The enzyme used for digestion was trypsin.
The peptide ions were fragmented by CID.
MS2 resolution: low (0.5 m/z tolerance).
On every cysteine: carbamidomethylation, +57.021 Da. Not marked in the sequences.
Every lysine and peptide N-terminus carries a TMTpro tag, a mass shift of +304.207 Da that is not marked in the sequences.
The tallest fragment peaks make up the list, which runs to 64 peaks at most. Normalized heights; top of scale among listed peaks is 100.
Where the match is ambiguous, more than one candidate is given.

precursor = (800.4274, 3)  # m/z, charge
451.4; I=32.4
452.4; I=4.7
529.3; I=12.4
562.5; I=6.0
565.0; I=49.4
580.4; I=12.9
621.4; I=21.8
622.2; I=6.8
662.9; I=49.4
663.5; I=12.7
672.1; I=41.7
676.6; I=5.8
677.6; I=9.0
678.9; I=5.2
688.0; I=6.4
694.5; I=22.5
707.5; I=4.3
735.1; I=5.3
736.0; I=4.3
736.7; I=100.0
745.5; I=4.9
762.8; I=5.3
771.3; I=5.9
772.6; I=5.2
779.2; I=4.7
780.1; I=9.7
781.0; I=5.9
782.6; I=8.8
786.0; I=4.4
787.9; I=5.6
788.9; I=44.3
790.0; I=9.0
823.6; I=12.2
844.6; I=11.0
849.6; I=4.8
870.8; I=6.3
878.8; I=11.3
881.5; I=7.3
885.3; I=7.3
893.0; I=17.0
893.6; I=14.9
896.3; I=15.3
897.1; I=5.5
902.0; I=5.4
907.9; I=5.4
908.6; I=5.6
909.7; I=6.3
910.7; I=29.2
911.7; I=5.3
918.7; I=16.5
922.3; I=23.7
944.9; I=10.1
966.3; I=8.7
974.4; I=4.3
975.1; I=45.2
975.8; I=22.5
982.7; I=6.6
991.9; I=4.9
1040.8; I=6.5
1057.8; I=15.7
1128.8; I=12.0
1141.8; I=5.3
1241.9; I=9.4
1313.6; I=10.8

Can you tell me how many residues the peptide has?
Number of residues: 15.

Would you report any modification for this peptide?
None to report.

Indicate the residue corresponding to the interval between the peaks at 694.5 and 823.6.
With a residue mass of 129.0, glutamate (E) matches the gap of 129.1.

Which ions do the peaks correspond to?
[(451.4, "y1 +K"), (580.4, "y2 +E"), (694.5, "y3 +N"), (823.6, "y4 +E"), (1128.8, "b7"), (565.0, "b7^2+"), (1241.9, "b8 +L"), (621.4, "b8^2+"), (788.9, "b11^2+ +TFS"), (562.5, "y2-H2O"), (676.6, "y3-H2O"), (677.6, "y3-NH3"), (893.6, "y5-NH3"), (922.3, "y13-H2O^2+"), (736.7, "b10-H2O^2+"), (780.1, "b11-H2O^2+"), (844.6, "b12-H2O^2+"), (529.3, "y6^2+ or b6^2+"), (662.9, "b9-H2O^2+ or y9-H2O^2+"), (672.1, "y9^2+ or b9^2+"), (910.7, "y5 or b13^2+"), (1057.8, "y6 or b6")]

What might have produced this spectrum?
FSEEFLALTFSENEK
Probability correct: 99%

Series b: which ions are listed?
b7, b8 and b11.

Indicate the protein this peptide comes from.
Lysine-specific demethylase 9 (RSBN1, Q5VWQ0), residues 391 to 405.

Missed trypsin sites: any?
No missed cleavages.

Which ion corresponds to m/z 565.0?
m/z 565.0 = b7^2+; the first 7 residues (FSEEFLA), charge 2+.